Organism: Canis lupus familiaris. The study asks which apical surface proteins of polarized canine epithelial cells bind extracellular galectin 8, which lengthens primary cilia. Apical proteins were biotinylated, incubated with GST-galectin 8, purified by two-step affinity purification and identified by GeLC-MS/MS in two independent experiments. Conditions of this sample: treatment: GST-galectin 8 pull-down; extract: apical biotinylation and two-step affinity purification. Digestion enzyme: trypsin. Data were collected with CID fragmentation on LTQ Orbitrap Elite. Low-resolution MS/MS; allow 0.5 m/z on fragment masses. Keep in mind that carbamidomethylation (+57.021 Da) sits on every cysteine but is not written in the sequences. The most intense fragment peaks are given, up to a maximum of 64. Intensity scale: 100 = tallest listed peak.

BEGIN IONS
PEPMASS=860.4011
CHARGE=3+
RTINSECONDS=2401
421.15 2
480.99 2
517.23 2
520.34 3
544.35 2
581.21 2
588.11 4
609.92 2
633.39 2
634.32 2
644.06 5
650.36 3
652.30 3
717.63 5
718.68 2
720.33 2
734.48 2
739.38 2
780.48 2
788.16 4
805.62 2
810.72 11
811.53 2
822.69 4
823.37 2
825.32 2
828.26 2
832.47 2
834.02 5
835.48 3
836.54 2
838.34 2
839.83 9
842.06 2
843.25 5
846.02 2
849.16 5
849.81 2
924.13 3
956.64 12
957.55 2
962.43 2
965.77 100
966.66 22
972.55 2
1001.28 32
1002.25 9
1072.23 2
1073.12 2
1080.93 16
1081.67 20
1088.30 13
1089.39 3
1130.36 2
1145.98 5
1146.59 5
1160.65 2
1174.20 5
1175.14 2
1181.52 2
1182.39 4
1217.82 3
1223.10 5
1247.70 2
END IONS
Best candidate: unidentified